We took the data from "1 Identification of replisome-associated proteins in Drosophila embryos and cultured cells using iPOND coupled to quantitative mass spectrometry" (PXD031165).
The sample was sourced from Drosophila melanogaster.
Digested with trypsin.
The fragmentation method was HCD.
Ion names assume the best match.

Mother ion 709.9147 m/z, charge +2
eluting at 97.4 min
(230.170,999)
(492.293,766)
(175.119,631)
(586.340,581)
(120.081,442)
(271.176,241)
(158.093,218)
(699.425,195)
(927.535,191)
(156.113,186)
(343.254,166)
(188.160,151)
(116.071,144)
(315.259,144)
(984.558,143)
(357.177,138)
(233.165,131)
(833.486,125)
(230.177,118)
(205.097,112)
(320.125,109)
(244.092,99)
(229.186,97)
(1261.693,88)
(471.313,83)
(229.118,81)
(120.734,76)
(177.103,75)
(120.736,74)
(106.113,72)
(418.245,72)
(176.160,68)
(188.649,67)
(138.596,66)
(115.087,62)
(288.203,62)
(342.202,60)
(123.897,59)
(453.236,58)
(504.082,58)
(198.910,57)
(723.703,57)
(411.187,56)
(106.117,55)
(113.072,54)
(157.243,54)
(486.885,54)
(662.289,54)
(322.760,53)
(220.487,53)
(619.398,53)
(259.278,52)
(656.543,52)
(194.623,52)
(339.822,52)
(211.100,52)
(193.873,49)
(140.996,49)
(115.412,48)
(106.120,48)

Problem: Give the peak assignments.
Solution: 175.119 is y1 | 288.203 is y2 | 492.293 is y4 | 833.486 is y7 | 343.254 is b1 | 471.313 is b2 | 586.340 is b3 | 699.425 is b4 | 927.535 is b6 | 984.558 is b7 | 158.093 is y1-NH3 | 271.176 is y2-NH3 | 418.245 is y3-NH3 | 315.259 is a1 | 177.103 is internal GF-CO | 205.097 is internal GF | 229.118 is internal DL | 244.092 is internal QD | 320.125 is internal DGF | 342.202 is internal DLL | 357.177 is internal QDL | 120.081 is Imm-F | 230.170 is whole tag

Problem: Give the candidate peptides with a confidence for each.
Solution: (tmt)-LQDLLDGFIR [0.99]

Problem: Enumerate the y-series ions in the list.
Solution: y1, y2, y4 and y7.

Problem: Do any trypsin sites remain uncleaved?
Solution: Missed cleavages: none.

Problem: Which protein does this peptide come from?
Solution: Eukaryotic translation initiation factor 5 (eIF5, Q9VXK6), residues 86 to 95.